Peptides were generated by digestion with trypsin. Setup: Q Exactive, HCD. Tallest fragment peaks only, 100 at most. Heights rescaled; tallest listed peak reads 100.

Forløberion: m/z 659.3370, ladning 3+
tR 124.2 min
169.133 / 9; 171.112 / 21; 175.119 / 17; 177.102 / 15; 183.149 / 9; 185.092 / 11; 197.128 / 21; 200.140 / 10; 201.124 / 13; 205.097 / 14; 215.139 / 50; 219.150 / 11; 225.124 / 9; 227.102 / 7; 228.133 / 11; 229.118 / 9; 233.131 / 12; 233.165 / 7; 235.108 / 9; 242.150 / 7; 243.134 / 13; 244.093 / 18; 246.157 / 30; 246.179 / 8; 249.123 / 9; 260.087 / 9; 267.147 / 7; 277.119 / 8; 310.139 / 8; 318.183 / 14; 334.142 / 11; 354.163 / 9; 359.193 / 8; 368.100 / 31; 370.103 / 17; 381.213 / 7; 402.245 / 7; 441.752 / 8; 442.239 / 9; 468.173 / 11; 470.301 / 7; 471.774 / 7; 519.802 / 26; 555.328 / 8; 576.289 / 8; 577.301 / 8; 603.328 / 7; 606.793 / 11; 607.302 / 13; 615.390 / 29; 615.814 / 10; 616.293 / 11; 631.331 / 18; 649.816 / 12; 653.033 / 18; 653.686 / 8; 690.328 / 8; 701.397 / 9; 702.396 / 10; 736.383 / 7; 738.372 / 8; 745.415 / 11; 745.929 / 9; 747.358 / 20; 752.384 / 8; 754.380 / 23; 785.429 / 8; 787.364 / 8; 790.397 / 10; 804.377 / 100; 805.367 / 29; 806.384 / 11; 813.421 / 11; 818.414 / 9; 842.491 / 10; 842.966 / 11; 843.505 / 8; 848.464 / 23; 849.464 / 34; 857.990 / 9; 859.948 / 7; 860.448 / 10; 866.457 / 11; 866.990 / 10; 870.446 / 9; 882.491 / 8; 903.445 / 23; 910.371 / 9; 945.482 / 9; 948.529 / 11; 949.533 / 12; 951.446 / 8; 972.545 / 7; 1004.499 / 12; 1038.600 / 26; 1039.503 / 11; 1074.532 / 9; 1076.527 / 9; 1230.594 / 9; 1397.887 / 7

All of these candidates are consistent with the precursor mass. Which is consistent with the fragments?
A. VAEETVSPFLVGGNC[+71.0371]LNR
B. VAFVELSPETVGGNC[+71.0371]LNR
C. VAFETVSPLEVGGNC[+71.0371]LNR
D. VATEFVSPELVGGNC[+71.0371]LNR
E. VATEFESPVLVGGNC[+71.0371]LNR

B, that is, VAFVELSPETVGGNC[+71.0371]LNR. Matched b and y ions by option: 8 for A, 11 for B, 9 for C, 8 for D and 8 for E.

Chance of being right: 90%
Marked peaks: b2 = 171.112, y1 = 175.119, b3 = 318.183, y3 = 402.245, y4 = 576.289, y11-H2O²⁺ = 606.793, y5 = 690.328, y6 = 747.358, y7-NH3 = 787.364, y7 = 804.377, y8 = 903.445, y9 = 1004.499, y11 = 1230.594